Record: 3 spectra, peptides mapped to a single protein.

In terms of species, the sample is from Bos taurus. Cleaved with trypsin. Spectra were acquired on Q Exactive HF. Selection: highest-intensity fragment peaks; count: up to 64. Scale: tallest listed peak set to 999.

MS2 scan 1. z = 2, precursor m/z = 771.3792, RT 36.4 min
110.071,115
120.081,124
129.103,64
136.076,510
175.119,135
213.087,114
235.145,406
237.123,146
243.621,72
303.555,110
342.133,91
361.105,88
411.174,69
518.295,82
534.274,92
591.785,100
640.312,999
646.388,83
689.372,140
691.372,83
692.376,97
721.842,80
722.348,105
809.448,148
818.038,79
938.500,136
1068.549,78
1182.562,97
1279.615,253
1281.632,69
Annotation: 175.12 = y1 +R, 518.30 = y4 +ETL, 646.39 = y5 +K, 809.45 = y6 +Y, 938.50 = y7 +E, 534.27 = y8 2+ +E, 1182.56 = y9 +D, 591.79 = y9 2+, 1279.62 = y10 +P, 640.31 = y10 2+, 721.84 = y11 2+ +Y, 235.15 = a2, 213.09 = internal PD, 136.08 = Y immonium, 722.35 = y11 2+ 13C
What it could be:
* VYPDEEYKETLR, 0.99

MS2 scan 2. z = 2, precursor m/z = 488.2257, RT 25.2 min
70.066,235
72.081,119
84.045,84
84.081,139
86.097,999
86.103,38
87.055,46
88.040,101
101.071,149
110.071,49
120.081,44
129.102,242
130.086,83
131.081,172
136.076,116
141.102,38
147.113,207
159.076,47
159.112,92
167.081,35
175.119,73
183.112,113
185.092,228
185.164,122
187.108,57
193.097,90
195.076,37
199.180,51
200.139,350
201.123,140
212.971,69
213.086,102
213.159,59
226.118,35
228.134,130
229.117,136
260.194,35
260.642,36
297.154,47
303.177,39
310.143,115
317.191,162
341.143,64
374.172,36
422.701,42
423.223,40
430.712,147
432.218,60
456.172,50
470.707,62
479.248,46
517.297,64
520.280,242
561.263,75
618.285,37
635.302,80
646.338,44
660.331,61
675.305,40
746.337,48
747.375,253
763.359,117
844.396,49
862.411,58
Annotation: 147.11 = y1 +K, 310.14 = y2 +M[Dioxidation], 423.22 = y3 +I, 520.28 = y4 +P, 260.64 = y4 2+, 635.30 = y5 +D, 763.36 = y6 +Q, 430.71 = y7 2+ +P, 213.09 = b2 +DP, 341.14 = b3 +Q, 456.17 = b4 +D, 129.10 = y1-H2O, 130.09 = y1-NH3, 618.29 = y5-NH3, 746.34 = y6-NH3, 195.08 = b2-H2O, 88.04 = a1, 185.09 = a2, 226.12 = internal PQ, 374.17 = internal PIM[Dioxidation], 70.07 = P immonium, 84.05 = Q-NH3 immonium, 84.08 = K-NH3 immonium, 86.10 = L/I immonium, 101.07 = Q immonium
What it could be:
* DPQDPIM[Dioxidation]K, 0.90

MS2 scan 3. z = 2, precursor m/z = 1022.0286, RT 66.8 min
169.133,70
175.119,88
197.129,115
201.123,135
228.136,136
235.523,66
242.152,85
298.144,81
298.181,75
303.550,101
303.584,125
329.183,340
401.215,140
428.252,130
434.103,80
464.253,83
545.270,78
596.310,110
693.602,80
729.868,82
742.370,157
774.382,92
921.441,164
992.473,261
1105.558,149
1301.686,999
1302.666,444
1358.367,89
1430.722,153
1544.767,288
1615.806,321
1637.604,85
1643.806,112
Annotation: 175.12 = y1 +R, 401.22 = y3 +PE, 545.27 = y5 +GS, 774.38 = y7 +TQ, 921.44 = y8 +F, 992.47 = y9 +A, 1105.56 = y10 +L, 1301.69 = y12 +PV, 1430.72 = y13 +E, 1544.77 = y14 +N, 1615.81 = y15 +A, 201.12 = b2 +SL, 329.18 = b3 +Q, 428.25 = b4 +V, 742.37 = b7 +ANE, 596.31 = b6-NH3, 169.13 = internal PV-CO, 197.13 = internal PV, 228.14 = internal QV
What it could be:
* SLQVANEPVLAFTQGSPER, 0.99

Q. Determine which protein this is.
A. Delta-1-pyrroline-5-carboxylate dehydrogenase, mitochondrial (ALDH4A1, A7YWE4).

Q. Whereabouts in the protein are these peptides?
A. SLQVANEPVLAFTQGSPER (29-47), DPQDPIMK (438-445), VYPDEEYKETLR (457-468).

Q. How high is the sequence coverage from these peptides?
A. 7% of the sequence (39 out of 563 residues).